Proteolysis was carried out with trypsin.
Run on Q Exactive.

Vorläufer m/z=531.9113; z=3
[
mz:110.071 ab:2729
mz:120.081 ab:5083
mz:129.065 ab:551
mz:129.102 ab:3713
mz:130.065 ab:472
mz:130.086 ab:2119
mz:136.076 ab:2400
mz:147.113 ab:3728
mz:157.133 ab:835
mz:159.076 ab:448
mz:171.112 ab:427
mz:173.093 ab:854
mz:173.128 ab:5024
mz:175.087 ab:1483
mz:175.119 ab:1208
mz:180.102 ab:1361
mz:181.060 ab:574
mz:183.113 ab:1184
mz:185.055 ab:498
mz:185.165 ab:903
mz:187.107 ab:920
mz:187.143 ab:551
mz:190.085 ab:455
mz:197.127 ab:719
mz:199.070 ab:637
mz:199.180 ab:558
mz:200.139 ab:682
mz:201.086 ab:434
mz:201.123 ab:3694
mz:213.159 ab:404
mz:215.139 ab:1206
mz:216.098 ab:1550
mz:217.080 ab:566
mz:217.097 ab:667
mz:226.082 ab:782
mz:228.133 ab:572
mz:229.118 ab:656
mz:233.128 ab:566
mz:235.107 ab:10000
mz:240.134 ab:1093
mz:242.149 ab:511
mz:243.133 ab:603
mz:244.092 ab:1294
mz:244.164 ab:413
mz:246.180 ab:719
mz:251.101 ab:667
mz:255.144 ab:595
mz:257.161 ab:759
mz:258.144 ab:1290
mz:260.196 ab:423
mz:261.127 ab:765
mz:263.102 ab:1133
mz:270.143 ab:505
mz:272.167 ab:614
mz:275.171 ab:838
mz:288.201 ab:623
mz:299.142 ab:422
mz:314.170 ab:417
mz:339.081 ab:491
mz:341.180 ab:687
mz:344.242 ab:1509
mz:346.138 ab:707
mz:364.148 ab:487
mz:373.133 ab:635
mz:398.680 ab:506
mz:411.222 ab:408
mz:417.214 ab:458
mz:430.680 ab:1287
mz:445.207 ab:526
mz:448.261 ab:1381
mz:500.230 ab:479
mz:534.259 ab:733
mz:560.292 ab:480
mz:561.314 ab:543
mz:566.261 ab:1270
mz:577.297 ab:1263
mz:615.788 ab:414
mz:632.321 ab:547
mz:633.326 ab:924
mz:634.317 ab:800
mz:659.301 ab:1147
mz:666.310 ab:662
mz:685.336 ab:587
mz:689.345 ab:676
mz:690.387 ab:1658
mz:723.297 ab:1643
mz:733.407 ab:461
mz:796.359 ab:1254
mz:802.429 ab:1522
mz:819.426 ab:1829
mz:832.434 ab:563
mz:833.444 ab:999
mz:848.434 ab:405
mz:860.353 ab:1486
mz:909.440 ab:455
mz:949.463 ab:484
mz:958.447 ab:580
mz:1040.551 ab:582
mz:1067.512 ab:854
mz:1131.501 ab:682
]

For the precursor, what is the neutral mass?
Computed: 1592.712 Da. Method: (m/z − 1.00728) × 3.

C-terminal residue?
K (lysine).

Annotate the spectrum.
147.113 [y1 +K]; 275.171 [y2 +Q]; 723.297 [y6]; 860.353 [y7 +H]; 430.680 [y7²⁺]; 1131.501 [y10 +SAL]; 566.261 [y10²⁺]; 615.788 [y11²⁺ +V]; 666.310 [y12²⁺ +T]; 263.102 [b2 +DF]; 364.148 [b3 +T]; 129.102 [y1-H2O]; 130.086 [y1-NH3]; 257.161 [y2-H2O]; 258.144 [y2-NH3]; 659.301 [y6-CH4SO]; 796.359 [y7-CH4SO]; 398.680 [y7-CH4SO²⁺]; 909.440 [y8-CH4SO]; 1067.512 [y10-CH4SO]; 534.259 [y10-CH4SO²⁺]; 634.317 [y12-CH4SO²⁺]; 346.138 [b3-H2O]; 445.207 [b4-H2O]; 235.107 [a2]; 110.071 [immonium H]; 120.081 [immonium F]

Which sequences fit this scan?
DFTVSALHGDM[+15.9949]EQK - 0.99
Probable co-eluting peptide: NEELEAMVK, charge 2, m/z 531.76; its peaks: 244.092 [b2]; 246.180 [y2]; 373.133 [b3]; 577.297 [y5]; 690.387 [y6]; 819.426 [y7]